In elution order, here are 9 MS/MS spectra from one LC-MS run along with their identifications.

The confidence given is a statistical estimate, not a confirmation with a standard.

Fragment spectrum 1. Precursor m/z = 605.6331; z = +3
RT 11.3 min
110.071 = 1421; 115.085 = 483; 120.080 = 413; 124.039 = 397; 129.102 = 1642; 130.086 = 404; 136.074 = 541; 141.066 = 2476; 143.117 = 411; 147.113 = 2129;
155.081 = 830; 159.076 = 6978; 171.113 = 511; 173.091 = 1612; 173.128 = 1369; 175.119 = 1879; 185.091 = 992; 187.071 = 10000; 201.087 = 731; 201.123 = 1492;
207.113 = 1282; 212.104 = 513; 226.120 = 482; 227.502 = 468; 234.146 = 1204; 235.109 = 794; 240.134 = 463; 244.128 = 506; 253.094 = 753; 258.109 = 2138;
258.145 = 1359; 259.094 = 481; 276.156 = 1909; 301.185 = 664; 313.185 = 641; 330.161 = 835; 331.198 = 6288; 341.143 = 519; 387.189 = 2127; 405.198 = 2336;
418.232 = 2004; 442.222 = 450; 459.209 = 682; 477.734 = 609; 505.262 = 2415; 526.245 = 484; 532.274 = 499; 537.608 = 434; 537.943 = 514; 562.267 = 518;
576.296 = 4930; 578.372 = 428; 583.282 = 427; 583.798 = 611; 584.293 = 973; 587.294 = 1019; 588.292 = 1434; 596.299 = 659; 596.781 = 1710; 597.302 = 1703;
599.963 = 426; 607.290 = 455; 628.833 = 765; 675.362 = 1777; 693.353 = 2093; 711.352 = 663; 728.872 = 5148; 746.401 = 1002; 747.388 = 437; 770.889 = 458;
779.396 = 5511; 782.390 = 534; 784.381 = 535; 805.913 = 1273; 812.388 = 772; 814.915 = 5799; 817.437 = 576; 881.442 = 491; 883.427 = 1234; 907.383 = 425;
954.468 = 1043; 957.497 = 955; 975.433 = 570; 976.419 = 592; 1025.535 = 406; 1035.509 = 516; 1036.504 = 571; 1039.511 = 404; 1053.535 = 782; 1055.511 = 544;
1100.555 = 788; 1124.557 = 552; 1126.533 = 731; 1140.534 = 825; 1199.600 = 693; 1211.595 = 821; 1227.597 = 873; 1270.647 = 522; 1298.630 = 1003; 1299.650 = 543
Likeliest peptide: GEATAERPGEAAVASSPSK
Posterior probability: 99%
Lower-ranked matches: none close
Calculated mass: 1813.8806 Da; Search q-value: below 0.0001
Peak identities: y1-H2O = 129.102, y1-NH3 = 130.086, int(AV-CO) = 143.117, y1 = 147.113, int(PG) = 155.081, a2 = 159.076, int(AV) = 171.113, int(AT) = 173.091, int(SP) = 185.091, b2 = 187.071, int(EA) = 201.087, y2 = 234.146, int(VAS-H2O) = 240.134, y5-H2O 2+ = 244.128, b3 = 258.109, int(VAS) = 258.145, y3-H2O = 313.185, y3 = 331.198, b4-H2O = 341.143, y4 = 418.232, y5 = 505.262, b11-H2O 2+ = 526.245, y6 = 576.296, parent-NH3 3+ = 599.963, y13 2+ = 628.833, y7 = 675.362, y14 2+ = 693.353, y15 2+ = 728.872, y8 = 746.401, y16-NH3 2+ = 770.889, y16 2+ = 779.396, y17-H2O 2+ = 805.913, b8 = 812.388, y17 2+ = 814.915, y9 = 817.437, y12 = 1100.555, b12 = 1140.534

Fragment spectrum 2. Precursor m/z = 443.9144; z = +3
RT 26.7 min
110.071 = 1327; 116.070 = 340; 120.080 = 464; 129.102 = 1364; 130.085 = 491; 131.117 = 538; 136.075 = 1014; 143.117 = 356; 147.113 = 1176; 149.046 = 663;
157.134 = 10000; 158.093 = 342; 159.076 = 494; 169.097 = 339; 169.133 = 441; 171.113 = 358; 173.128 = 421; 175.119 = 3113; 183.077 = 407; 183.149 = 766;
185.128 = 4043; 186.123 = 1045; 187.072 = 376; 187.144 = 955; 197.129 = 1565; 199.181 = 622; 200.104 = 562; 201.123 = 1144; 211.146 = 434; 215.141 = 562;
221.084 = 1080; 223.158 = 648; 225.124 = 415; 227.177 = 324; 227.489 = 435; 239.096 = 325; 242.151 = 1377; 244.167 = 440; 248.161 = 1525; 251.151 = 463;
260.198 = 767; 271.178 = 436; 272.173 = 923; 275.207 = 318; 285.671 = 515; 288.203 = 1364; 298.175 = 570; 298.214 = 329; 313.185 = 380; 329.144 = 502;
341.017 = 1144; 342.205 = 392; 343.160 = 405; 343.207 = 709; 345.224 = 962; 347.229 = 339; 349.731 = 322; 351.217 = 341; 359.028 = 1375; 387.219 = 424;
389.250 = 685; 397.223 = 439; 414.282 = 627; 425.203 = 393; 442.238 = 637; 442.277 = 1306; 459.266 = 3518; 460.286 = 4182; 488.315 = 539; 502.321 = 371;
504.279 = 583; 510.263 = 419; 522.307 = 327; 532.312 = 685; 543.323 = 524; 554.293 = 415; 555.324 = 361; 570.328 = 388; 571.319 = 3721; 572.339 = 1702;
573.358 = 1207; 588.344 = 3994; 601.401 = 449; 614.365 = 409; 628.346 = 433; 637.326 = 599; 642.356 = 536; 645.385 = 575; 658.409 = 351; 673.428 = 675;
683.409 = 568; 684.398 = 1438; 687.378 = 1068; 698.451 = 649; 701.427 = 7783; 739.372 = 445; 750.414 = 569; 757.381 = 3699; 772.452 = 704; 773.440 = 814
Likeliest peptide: GKEELAEAEIIK
Posterior probability: 90%
Lower-ranked matches: none close
Calculated mass: 1328.7187 Da; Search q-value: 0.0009
Peak identities: y1-H2O = 129.102, y1-NH3 = 130.085, y1 = 147.113, b2-NH3 = 169.097, b2 = 186.123, y3 2+ = 187.144, y2 = 260.198, y7 2+ = 387.219, y4 = 502.321, y5 = 573.358, y11-NH3 2+ = 628.346, y6-H2O = 684.398, b7-H2O = 739.372, b7 = 757.381, y7 = 773.440

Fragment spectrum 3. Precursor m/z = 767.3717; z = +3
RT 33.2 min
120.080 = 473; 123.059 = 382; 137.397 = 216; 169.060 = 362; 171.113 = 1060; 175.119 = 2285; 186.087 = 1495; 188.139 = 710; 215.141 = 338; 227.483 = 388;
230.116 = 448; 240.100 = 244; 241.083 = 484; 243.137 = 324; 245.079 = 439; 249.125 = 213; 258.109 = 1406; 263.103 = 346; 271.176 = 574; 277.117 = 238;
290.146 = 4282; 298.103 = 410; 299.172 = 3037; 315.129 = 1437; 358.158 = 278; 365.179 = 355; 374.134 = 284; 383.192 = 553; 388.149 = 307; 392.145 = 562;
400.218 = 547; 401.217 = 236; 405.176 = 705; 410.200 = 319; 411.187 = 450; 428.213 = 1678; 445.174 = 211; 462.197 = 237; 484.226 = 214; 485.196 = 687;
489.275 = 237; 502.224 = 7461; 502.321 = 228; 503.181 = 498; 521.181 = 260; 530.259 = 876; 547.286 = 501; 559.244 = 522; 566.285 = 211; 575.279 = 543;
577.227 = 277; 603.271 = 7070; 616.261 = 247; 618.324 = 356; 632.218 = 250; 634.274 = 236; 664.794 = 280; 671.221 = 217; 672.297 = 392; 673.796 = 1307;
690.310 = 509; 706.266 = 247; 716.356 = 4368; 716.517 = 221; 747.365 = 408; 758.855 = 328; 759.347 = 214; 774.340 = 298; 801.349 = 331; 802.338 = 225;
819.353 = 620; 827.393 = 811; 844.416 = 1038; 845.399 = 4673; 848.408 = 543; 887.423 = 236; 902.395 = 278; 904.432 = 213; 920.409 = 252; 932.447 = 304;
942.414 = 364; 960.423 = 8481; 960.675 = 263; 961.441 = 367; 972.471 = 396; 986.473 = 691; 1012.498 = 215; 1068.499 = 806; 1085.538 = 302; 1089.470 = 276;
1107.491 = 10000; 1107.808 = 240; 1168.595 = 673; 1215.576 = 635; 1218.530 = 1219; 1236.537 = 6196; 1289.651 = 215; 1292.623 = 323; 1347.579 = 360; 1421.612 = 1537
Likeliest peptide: KGSLESPATDVFGYTEEGEKR
Posterior probability: 90%
Lower-ranked matches: none close
Calculated mass: 2299.0968 Da; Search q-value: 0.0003
Peak identities: Imm-F = 120.080, y1 = 175.119, y6-H2O 2+ = 365.179, y4 = 489.275, y5 = 618.324, y6 = 747.365, y7 = 848.408, b10 = 986.473, y9 = 1068.499, b11 = 1085.538, y10 = 1215.576, b13 = 1289.651
Likely co-fragmented peptide: LGQEFDEITPDDR/2 at m/z 767.85, with b2 = 171.113, y2 = 290.146, b3 = 299.172, y3 = 405.176, b4 = 428.213, y4 = 502.224, b5 = 575.279, y5 = 603.271, b6 = 690.310, y6 = 716.356, b7 = 819.353, y7 = 845.399, y8 = 960.423, y9 = 1107.491, y10 = 1236.537, y12 = 1421.612

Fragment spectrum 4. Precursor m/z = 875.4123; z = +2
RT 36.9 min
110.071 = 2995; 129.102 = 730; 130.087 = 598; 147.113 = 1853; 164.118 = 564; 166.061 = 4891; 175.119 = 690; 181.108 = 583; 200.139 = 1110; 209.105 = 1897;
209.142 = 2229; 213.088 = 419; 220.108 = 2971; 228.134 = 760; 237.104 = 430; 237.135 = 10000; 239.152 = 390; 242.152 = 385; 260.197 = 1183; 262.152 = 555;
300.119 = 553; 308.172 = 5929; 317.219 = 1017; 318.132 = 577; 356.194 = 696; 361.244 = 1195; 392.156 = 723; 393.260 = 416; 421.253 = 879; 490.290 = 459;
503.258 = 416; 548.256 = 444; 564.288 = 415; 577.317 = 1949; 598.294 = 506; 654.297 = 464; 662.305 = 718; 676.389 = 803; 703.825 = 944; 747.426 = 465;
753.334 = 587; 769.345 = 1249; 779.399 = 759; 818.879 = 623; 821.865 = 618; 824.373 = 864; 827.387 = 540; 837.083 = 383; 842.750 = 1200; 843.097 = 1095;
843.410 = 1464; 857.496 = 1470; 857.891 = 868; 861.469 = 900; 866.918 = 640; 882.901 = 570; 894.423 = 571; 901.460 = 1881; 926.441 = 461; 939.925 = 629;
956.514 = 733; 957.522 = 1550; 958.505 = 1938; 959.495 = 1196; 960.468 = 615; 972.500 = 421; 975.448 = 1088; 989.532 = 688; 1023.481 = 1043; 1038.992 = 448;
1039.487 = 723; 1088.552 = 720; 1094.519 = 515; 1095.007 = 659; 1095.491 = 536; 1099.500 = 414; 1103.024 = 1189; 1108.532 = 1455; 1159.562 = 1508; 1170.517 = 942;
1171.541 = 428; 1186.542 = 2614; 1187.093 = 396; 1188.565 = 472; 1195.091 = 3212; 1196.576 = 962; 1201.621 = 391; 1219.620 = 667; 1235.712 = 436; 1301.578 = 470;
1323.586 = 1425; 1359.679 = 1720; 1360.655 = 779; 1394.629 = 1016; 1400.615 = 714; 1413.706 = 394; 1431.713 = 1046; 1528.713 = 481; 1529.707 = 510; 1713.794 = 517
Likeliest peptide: NLQAHYEDFLQESR
Posterior probability: 90%
Lower-ranked matches: none close
Calculated mass: 1748.8118 Da; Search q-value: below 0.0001
Peak identities: Imm-H = 110.071, y1 = 175.119, a2 = 200.139, b2 = 228.134, y2 = 262.152, b3 = 356.194, b5 = 564.288, y10 2+ = 662.305, y12-NH3 2+ = 753.334, y6 = 779.399, y7 = 894.423, y8 = 1023.481, y9 = 1186.542, y10 = 1323.586, y11 = 1394.629
Likely co-fragmented peptide: VHAIQC(+57.02)DVRDPDMVQNAVSETIK/3 at m/z 875.76, with y1 = 147.113, b2 = 237.135, y2 = 260.197, b3 = 308.172, y3 = 361.244, b4 = 421.253, y4 = 490.290, y5 = 577.317, y6 = 676.389, y7 = 747.426, b7 = 824.373, y8 = 861.469, y9 = 989.532, y13 = 1431.713

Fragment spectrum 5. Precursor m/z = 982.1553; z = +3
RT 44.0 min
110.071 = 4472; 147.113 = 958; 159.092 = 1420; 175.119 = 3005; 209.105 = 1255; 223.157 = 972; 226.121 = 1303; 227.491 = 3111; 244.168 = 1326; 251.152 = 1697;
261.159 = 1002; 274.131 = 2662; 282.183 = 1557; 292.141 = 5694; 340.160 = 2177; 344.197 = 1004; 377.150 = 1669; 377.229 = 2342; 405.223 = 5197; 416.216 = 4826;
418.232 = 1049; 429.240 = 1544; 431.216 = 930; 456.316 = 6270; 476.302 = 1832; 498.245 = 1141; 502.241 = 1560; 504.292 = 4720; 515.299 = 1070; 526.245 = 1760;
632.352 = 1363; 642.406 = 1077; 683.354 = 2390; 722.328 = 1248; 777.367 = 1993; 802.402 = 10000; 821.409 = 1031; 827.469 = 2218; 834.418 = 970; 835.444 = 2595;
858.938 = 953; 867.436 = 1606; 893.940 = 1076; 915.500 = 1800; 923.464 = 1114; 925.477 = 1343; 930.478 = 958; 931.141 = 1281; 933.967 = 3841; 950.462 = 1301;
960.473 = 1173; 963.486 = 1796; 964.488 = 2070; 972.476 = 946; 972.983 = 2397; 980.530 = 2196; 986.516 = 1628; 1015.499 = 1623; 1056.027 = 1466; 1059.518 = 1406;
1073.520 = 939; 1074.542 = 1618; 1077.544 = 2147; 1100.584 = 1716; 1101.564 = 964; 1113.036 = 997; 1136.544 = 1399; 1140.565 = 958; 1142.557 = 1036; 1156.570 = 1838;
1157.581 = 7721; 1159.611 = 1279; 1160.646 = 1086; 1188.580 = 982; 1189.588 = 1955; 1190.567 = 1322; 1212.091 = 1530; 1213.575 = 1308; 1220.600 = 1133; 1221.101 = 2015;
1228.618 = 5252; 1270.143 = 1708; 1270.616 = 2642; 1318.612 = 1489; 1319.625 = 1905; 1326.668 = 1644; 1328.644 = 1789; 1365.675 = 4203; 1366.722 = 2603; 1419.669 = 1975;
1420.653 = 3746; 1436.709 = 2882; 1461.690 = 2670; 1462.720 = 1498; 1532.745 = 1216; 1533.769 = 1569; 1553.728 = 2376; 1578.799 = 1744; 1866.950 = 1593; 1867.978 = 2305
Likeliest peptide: GPHLVQSDGSVPFWAHAGNAIPSSDQIR selected as M+1
Posterior probability: 90%
Lower-ranked matches: none close
Calculated mass: 2942.4424 Da
Peak identities: Imm-H = 110.071, Imm-W = 159.092, y1 = 175.119, int(AH) = 209.105, int(HL-CO) = 223.157, int(HL) = 251.152, b3-H2O = 274.131, int(AIP) = 282.183, b3 = 292.141, int(VPF) = 344.197, a4 = 377.229, b4 = 405.223, a5 = 476.302, b5 = 504.292, b6 = 632.352, y13 2+ = 683.354, y7 = 802.402, b8 = 834.418, b17 2+ = 893.940, y8 = 915.500, y17 2+ = 933.967, y9 = 986.516, b11-H2O = 1059.518, b11 = 1077.544, y10 = 1100.584, y21 2+ = 1113.036, y11-NH3 = 1140.565, y22 2+ = 1156.570, y11 = 1157.581, y23-NH3 2+ = 1212.091, y23 2+ = 1220.600, y23 2+ 13C = 1221.101, y12 = 1228.618, y24 2+ = 1270.143, b26-H2O 2+ = 1319.625, y25 2+ = 1326.668, b26 2+ = 1328.644, y13 = 1365.675, y14 = 1436.709, b15 = 1578.799, y17 = 1866.950

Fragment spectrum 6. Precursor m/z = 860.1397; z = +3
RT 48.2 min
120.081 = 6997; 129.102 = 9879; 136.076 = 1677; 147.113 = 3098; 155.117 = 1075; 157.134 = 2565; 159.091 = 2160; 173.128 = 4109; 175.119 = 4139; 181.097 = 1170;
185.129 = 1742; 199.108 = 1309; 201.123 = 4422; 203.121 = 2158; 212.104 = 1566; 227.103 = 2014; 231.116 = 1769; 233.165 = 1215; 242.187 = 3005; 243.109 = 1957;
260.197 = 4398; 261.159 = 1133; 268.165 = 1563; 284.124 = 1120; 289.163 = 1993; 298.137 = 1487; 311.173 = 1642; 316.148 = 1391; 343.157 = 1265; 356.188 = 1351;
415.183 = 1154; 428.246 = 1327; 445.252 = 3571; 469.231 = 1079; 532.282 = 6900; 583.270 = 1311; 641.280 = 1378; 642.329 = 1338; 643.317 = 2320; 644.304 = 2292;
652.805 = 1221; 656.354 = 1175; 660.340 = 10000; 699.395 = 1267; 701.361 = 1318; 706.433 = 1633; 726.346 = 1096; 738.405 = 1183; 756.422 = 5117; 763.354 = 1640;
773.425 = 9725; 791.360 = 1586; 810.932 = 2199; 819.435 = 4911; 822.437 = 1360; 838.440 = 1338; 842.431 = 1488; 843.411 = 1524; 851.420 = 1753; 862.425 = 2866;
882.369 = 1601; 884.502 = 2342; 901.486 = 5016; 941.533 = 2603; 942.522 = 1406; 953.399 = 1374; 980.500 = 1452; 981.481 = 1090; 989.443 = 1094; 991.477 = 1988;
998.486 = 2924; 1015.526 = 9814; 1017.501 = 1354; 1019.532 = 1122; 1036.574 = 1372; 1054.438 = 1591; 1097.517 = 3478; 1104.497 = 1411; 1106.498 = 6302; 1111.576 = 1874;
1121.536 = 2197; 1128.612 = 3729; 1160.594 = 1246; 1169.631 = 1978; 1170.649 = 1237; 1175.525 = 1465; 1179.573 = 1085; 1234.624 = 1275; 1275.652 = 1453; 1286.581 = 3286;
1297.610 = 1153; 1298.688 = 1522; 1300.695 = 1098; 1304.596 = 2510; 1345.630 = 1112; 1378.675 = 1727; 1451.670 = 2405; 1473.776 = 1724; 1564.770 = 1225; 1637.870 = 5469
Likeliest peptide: LKGEIDVSVPELEGDLKGPQVDIK
Posterior probability: 99%
Lower-ranked matches: none close
Calculated mass: 2577.3901 Da; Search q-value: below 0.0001
Peak identities: y1-H2O = 129.102, y1 = 147.113, b2 = 242.187, y2 = 260.197, b4 = 428.246, b6 = 656.354, y6 = 699.395, b7-NH3 = 738.405, y7 = 756.422, y15-NH3 2+ = 810.932, y15 2+ = 819.435, y23 3+ = 822.437, y8 = 884.502, b9 = 941.533, b19-NH3 2+ = 980.500, y19 2+ = 1019.532, y22-NH3 2+ = 1160.594, y11 = 1169.631, y12 = 1298.688, b15-NH3 = 1564.770, y15 = 1637.870

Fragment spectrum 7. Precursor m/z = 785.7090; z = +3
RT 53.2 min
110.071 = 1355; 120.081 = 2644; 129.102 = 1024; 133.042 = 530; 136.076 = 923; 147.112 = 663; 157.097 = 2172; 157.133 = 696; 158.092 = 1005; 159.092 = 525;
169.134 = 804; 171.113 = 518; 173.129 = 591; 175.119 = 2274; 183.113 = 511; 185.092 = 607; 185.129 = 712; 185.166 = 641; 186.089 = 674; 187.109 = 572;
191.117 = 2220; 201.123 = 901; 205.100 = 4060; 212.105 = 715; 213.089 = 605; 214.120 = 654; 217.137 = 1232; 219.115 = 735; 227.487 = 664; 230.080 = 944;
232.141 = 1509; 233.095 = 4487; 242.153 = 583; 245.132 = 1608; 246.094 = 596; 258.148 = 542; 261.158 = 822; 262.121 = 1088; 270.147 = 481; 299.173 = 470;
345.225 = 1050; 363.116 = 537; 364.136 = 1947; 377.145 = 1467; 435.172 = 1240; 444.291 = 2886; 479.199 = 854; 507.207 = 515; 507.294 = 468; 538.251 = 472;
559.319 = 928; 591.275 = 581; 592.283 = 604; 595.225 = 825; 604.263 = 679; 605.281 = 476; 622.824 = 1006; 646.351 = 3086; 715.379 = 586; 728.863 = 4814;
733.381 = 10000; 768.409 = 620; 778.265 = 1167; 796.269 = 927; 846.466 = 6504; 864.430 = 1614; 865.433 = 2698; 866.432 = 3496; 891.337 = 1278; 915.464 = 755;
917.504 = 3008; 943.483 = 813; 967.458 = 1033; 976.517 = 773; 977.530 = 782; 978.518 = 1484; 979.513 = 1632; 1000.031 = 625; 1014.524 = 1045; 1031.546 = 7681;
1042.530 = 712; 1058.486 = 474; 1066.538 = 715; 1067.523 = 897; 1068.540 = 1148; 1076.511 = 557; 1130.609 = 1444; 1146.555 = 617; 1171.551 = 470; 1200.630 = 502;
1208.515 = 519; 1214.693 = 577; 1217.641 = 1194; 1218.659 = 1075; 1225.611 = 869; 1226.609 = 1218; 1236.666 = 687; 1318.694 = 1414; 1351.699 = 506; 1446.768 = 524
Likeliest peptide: TMMAC(+57.02)GGSIQTSVNALSSDVLGR
Posterior probability: 99%
Lower-ranked matches: none close
Calculated mass: 2354.1029 Da; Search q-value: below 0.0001
Peak identities: Imm-C(cam) = 133.042, int(AL-CO) = 157.133, y1-NH3 = 158.092, int(LG) = 171.113, int(SI-CO) = 173.129, y1 = 175.119, int(SI-H2O) = 183.113, int(AL) = 185.129, int(NA) = 186.089, int(SV) = 187.109, int(SI) = 201.123, a2 = 205.100, int(VN) = 214.120, y2 = 232.141, b2 = 233.095, int(NAL) = 299.173, y3 = 345.225, int(MAC(+57.02)) = 363.116, b3 = 364.136, b4 = 435.172, y4 = 444.291, y5 = 559.319, y6 = 646.351, y7-H2O = 715.379, y7 = 733.381, b8-H2O = 778.265, b8 = 796.269, y8 = 846.466, y9 = 917.504, y10-NH3 = 1014.524, y10 = 1031.546, y11 = 1130.609, y12-NH3 = 1200.630, y12 = 1217.641, y13 = 1318.694

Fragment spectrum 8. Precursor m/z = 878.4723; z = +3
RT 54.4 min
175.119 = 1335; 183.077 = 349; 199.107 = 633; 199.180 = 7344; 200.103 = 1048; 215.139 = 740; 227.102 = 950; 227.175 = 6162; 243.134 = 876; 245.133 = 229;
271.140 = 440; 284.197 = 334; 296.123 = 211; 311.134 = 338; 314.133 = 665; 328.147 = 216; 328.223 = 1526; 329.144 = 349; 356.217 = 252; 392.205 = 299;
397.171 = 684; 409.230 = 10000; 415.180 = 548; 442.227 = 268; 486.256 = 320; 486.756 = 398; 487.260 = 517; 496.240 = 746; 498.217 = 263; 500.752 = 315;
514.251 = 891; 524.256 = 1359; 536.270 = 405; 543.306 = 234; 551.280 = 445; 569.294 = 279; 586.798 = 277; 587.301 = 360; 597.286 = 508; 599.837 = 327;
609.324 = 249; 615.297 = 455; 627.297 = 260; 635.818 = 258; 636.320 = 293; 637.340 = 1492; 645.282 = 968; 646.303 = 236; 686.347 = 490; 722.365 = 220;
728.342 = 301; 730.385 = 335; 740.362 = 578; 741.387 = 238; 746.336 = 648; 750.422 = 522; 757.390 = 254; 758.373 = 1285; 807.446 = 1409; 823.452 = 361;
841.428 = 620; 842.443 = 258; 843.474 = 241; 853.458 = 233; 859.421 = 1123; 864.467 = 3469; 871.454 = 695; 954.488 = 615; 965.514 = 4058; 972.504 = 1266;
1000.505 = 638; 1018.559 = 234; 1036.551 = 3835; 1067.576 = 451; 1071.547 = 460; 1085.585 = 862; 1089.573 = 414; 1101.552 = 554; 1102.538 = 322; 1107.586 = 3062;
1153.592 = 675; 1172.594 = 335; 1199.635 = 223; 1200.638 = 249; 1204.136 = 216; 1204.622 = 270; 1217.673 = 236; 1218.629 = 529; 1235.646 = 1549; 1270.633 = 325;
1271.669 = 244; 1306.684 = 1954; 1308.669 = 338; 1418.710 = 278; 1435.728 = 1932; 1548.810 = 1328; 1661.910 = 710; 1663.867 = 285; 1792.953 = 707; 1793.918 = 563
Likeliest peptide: LITPESTVMLLEAQAATGGIIDPHR
Posterior probability: 99%
Lower-ranked matches: none close
Calculated mass: 2632.3894 Da; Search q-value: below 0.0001
Peak identities: y1 = 175.119, int(TP) = 199.107, a2 = 199.180, int(AQ) = 200.103, int(IT) = 215.139, int(PE) = 227.102, b2 = 227.175, int(LE) = 243.134, int(ML) = 245.133, int(AQA) = 271.140, int(GII) = 284.197, int(PES-H2O) = 296.123, int(EAQ-H2O) = 311.134, int(PES) = 314.133, int(TPE) = 328.147, b3 = 328.223, int(EAQ) = 329.144, int(LLE) = 356.217, y3-NH3 = 392.205, y3 = 409.230, int(TPES) = 415.180, int(LEAQ) = 442.227, int(MLLE) = 487.260, int(PESTV) = 514.251, y4 = 524.256, y12-H2O 2+ = 609.324, y5 = 637.340, y6 = 750.422, y7 = 807.446, b8-H2O = 823.452, y8 = 864.467, b9-H2O = 954.488, y9 = 965.514, b9 = 972.504, y10 = 1036.551, b10-H2O = 1067.576, b10 = 1085.585, y11-H2O = 1089.573, y11 = 1107.586, y22 2+ = 1153.592, y12-NH3 = 1218.629, y12 = 1235.646, y13 = 1306.684, y14-NH3 = 1418.710, y14 = 1435.728, y15 = 1548.810

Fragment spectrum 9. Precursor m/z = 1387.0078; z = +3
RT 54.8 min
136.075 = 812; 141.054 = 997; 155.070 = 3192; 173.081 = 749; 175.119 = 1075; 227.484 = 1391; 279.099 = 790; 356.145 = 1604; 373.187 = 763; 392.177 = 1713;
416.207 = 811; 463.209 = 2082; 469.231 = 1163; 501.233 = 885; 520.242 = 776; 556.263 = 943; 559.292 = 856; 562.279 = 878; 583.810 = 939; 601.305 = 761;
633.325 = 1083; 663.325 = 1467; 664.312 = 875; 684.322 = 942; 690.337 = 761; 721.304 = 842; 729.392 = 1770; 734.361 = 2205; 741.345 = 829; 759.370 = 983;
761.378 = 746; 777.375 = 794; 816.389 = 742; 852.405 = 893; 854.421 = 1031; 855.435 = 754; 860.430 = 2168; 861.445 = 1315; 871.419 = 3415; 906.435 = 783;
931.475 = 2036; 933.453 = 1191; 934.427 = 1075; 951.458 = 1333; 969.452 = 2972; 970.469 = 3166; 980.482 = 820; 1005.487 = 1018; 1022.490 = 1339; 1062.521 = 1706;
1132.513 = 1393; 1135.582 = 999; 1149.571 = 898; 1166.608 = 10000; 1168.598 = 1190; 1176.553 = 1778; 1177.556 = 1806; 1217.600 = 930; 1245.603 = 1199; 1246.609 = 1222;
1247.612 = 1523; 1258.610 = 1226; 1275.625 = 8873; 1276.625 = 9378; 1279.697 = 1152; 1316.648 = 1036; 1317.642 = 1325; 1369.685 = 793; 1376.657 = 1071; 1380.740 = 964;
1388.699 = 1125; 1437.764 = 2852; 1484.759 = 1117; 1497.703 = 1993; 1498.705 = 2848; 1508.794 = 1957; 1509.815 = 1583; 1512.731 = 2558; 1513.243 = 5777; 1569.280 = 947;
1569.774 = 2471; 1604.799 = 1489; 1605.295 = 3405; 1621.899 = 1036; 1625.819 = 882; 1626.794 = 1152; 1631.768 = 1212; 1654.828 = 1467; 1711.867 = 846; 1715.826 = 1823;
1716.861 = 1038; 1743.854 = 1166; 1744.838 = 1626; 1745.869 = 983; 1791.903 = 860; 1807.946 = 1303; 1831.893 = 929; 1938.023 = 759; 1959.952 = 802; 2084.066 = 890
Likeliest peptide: LTNSYC(+57.02)LVAIGGSENFYSVFEGELAGTIPVVHASIAGC(+57.02)R
Posterior probability: 99%
Lower-ranked matches: none close
Calculated mass: 4158.0191 Da; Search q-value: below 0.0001
Peak identities: Imm-Y = 136.075, y1 = 175.119, y3 = 392.177, y4 = 463.209, y11 2+ = 583.810, y6 = 663.325, b6-H2O = 721.304, y7 = 734.361, b7 = 852.405, y8 = 871.419, b8-H2O = 933.453, b8-NH3 = 934.427, b8 = 951.458, b9-NH3 = 1005.487, b9 = 1022.490, b10 = 1135.582, y11-NH3 = 1149.571, y11 = 1166.608, y12 = 1279.697, y13 = 1380.740, y14 = 1437.764, y15 = 1508.794, y29 2+ = 1512.731, y29 2+ 13C = 1513.243, y30 2+ = 1569.280, y30 2+ 13C = 1569.774, y31 2+ = 1604.799, y31 2+ 13C = 1605.295, y16 = 1621.899, y18 = 1807.946, y20 = 2084.066

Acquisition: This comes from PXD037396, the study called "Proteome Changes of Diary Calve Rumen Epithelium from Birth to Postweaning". Material from Bos taurus was analysed. Sample details: strain: Holstein; material: rumen epithelium. The protease here was trypsin. For these measurements the instrument was Q Exactive HF and fragmentation was done by HCD.